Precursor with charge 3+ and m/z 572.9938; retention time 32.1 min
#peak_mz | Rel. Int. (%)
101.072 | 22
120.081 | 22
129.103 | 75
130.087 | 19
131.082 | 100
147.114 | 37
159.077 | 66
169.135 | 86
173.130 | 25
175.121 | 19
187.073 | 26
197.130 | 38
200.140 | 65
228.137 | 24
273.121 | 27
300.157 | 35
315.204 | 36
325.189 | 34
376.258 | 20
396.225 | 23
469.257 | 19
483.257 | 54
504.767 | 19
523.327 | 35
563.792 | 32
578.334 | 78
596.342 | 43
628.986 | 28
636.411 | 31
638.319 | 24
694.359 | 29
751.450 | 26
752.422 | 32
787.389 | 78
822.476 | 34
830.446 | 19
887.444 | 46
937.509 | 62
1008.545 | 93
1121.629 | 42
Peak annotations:
- y(1) +K, 147.114
- y(3) +TK, 376.258
- y(4) +F, 523.327
- y(5) +L, 636.411
- y(6) +D, 751.450
- y(7) +A, 822.476
- y(8) +D, 937.509
- y(8)(2+), 469.257
- y(9) +A, 1008.545
- y(9)(2+), 504.767
- y(10) +L, 1121.629
- b(2) +PV, 197.130
- b(3) +Q, 325.189
- b(4) +A, 396.225
- b(5) +S, 483.257
- b(6) +I, 596.342
- y(1)-H2O, 129.103
- y(1)-NH3, 130.087
- y(14)-NH3(2+), 752.422
- b(6)-H2O, 578.334
- a(2), 169.135
- int(AS-CO), 131.082
- int(AS), 159.077
- int(AD), 187.073
- int(VQ-CO), 200.140
- int(VQ), 228.137
- int(LAD), 300.157
- Imm-Q, 101.072
- Imm-F, 120.081
Candidate: PVQASILADADLFTKK, probability 99%
Modified residues: none; Calculated mass: 1715.9458 Da; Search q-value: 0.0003; Observed mass: 1715.960 Da; Cleavage: one end was not made by the enzyme

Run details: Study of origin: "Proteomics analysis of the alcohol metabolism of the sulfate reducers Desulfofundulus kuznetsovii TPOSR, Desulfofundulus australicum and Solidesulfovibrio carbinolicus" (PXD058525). Experimental condition: material: cells; genotype: wild type; treatment: electron donor: ethanol; dose: 20 mM; medium: sulfate basal medium with cobalt and vitamin B12; time: mid-exponential phase. Peptides were generated by digestion with trypsin. Instrument = Orbitrap Exploris 480; fragmentation = HCD.